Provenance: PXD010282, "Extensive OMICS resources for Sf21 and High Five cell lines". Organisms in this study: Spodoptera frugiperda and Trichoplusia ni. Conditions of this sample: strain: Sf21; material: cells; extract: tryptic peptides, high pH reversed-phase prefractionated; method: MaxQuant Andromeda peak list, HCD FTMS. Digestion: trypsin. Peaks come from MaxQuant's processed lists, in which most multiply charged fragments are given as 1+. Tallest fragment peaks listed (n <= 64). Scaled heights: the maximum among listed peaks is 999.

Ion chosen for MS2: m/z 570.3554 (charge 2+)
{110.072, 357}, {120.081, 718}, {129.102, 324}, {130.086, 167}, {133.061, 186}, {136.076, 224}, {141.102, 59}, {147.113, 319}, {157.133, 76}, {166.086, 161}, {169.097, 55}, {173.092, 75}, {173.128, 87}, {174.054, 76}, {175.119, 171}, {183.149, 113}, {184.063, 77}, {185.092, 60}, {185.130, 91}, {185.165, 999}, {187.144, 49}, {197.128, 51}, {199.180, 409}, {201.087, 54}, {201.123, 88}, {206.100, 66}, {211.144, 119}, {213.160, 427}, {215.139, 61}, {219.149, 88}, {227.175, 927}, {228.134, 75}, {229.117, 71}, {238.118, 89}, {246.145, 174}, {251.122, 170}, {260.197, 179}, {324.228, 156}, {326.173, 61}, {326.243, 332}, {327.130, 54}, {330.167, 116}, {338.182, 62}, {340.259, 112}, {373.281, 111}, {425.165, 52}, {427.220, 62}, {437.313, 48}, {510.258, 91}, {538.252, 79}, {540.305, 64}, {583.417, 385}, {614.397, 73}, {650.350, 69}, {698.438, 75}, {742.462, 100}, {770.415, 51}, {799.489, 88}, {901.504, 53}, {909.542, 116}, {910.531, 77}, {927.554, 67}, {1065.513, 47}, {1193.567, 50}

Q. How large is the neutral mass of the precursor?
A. Evaluating 2 × (m/z − 1.00728) gives 1138.696 Da.

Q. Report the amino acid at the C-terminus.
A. Lysine (K)

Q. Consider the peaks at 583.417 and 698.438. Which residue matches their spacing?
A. Subtraction gives 115.021, which matches the residue mass of aspartate (D) (115.027).

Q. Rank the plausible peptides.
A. LVQTDPIIIK
Confidence in the match: 99%

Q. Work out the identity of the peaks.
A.
129.102,y1-H2O
130.086,y1-NH3
147.113,y1
185.165,a2
213.160,b2
260.197,y2
324.228,PII internal
326.173,DPI internal
340.259,III internal
373.281,y3
427.220,TDPI internal
437.313,PIII internal
583.417,y5
698.438,y6
799.489,y7
909.542,y8-H2O
910.531,y8-NH3
927.554,y8

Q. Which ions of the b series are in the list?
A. b2.

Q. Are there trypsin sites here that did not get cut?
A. No missed cleavages.

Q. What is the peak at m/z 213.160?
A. You are looking at b2 at m/z 213.160, which corresponds to the first 2 residues (LV), charge 1+.